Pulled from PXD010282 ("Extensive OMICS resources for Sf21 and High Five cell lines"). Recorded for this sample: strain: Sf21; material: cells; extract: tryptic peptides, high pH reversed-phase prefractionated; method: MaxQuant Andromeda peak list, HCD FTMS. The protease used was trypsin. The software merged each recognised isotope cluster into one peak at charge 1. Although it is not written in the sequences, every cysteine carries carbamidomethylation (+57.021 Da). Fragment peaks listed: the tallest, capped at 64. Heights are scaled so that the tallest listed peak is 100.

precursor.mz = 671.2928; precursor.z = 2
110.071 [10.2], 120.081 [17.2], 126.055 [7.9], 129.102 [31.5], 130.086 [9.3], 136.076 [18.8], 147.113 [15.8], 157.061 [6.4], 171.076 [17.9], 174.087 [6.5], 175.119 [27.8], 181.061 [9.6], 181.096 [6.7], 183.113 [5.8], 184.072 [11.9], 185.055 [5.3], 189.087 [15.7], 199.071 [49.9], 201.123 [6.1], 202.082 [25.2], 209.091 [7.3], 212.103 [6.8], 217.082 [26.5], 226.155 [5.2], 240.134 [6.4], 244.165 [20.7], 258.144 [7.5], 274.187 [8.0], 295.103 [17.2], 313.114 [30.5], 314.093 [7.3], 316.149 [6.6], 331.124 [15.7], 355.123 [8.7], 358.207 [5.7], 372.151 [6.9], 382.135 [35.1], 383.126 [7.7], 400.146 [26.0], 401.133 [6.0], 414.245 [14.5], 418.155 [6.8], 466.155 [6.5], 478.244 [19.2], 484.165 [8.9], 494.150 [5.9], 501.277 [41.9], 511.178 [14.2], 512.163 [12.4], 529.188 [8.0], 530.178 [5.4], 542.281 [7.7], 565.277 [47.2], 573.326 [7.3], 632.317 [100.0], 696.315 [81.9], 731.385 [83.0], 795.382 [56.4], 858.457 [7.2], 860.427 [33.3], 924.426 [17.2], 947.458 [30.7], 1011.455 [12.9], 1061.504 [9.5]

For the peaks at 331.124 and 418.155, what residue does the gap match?
Gap of 87.031 observed, consistent with residue mass 87.032 for serine (S).

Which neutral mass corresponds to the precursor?
Take the m/z, subtract 1.00728, multiply what remains by 2, and you get 1340.571 Da.

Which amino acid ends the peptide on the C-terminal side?
Arginine (R)

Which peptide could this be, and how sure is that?
1. ESNSEVMSGM(ox)VR: 99%

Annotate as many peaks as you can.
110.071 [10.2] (?), 120.081 [17.2] (?), 126.055 [7.9] (?), 129.102 [31.5] (?), 130.086 [9.3] (?), 136.076 [18.8] (?), 147.113 [15.8] (?), 157.061 [6.4] (?), 171.076 [17.9] (?), 174.087 [6.5] (?), 175.119 [27.8] (y1), 181.061 [9.6] (?), 181.096 [6.7] (?), 183.113 [5.8] (?), 184.072 [11.9] (?), 185.055 [5.3] (?), 189.087 [15.7] (a2), 199.071 [49.9] (b2-H2O), 201.123 [6.1] (?), 202.082 [25.2] (?), 209.091 [7.3] (?), 212.103 [6.8] (?), 217.082 [26.5] (b2), 226.155 [5.2] (?), 240.134 [6.4] (?), 244.165 [20.7] (?), 258.144 [7.5] (?), 274.187 [8.0] (y2), 295.103 [17.2] (?), 313.114 [30.5] (b3-H2O), 314.093 [7.3] (?), 316.149 [6.6] (internal-SEV), 331.124 [15.7] (b3), 355.123 [8.7] (?), 358.207 [5.7] (?), 372.151 [6.9] (?), 382.135 [35.1] (?), 383.126 [7.7] (?), 400.146 [26.0] (b4-H2O), 401.133 [6.0] (b4-NH3), 414.245 [14.5] (y4-CH4SO), 418.155 [6.8] (b4), 466.155 [6.5] (?), 478.244 [19.2] (y4), 484.165 [8.9] (?), 494.150 [5.9] (?), 501.277 [41.9] (y5-CH4SO), 511.178 [14.2] (?), 512.163 [12.4] (?), 529.188 [8.0] (b5-H2O), 530.178 [5.4] (?), 542.281 [7.7] (?), 565.277 [47.2] (y5), 573.326 [7.3] (?), 632.317 [100.0] (y6-CH4SO), 696.315 [81.9] (y6), 731.385 [83.0] (y7-CH4SO), 795.382 [56.4] (y7), 858.457 [7.2] (?), 860.427 [33.3] (y8-CH4SO), 924.426 [17.2] (y8), 947.458 [30.7] (y9-CH4SO), 1011.455 [12.9] (y9), 1061.504 [9.5] (y10-CH4SO)

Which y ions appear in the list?
y1, y2, y4, y5, y6, y7, y8 and y9.

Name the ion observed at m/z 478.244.
m/z: 478.244 | Ion: y4 | Description: the last 4 residues (GMVR), charge 1+

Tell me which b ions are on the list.
b2, b3 and b4.